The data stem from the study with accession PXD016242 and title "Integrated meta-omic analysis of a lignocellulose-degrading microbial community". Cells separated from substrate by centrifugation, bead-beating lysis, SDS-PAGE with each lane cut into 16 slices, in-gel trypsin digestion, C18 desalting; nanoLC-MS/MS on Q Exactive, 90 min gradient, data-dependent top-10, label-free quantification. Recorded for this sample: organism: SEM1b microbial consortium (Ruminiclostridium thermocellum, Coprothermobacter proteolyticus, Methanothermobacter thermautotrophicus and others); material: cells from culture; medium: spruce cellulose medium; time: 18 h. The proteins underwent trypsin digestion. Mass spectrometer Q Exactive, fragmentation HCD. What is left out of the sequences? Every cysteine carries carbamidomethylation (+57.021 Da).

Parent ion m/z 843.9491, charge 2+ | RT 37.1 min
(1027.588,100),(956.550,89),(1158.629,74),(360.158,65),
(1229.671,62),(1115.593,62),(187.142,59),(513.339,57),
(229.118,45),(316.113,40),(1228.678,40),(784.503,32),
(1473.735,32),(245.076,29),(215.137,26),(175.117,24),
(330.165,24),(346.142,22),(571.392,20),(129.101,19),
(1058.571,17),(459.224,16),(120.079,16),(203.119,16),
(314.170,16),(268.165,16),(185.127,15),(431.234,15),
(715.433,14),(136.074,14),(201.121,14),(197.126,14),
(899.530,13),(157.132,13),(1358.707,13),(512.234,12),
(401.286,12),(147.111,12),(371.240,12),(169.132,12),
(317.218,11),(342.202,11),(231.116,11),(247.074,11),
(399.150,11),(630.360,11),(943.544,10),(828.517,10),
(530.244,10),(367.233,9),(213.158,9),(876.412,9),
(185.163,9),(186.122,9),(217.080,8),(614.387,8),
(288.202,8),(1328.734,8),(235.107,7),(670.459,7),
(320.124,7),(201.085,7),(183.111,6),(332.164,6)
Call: LDMVLGN[Deamidated]DITTPVAVK - high, 99%
Modified residues: deamidation on N7
Elemental formula: C74H127N17O25S
Precursor mass error: -4.3 ppm
Matched intensity: 35%
Bonds covered: 12 of 15
Peak identities:
m/z 129.101: y1-H2O
m/z 147.111: y1
m/z 201.121: a2
m/z 229.118: b2
m/z 268.165: PVA internal
m/z 317.218: y3
m/z 330.165: DIT internal
m/z 332.164: a3
m/z 346.142: DMV internal
m/z 360.158: b3
m/z 367.233: PVAV internal
m/z 431.234: a4
m/z 459.224: b4
m/z 513.339: y5
m/z 614.387: y6
m/z 715.433: y7
m/z 828.517: y8
m/z 943.544: y9
m/z 1058.571: y10
m/z 1115.593: y11
m/z 1228.678: y12